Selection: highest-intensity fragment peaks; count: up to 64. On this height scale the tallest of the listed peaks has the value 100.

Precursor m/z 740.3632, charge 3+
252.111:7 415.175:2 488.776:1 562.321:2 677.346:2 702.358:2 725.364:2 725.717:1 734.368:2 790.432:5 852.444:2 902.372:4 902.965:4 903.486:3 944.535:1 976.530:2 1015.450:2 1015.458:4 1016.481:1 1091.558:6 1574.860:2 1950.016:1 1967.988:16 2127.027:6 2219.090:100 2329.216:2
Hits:
* (+57.02)-GHYTEGAELIDSVLDVC(+57.02)RK - more likely than not
Precursor neutral mass: 2218.068 Da
Assignments:
252.111 7 b2
415.175 2 b3
488.776 1 ?
562.321 2 y4
677.346 2 y5
702.358 2 y18^3
725.364 2 ?
725.717 1 ?
734.368 2 prec-H2O^3
790.432 5 y6
852.444 2 y15^2
902.372 4 b8
902.965 4 y16^2
903.486 3 ?
944.535 1 ?
976.530 2 y8
1015.450 2 b9
1015.458 4 ?
1016.481 1 ?
1091.558 6 y9
1574.860 2 ?
1950.016 1 ?
1967.988 16 y17
2127.027 6 ?
2219.090 100 prec
2329.216 2 ?

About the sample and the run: Material from Diplonema papillatum was analysed. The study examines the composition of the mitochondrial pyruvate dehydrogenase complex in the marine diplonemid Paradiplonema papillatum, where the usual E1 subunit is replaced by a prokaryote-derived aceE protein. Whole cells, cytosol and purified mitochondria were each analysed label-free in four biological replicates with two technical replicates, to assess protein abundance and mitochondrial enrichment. Sample conditions: strain: ATCC 50162; material: cells; medium: ocean salt medium with 1% horse serum and 0.04% yeast extract; time: late exponential phase. Enzyme used for proteolysis: trypsin. Instrument used: LTQ Orbitrap Elite. Fragments with a clear isotope pattern were recalculated as singly charged ions.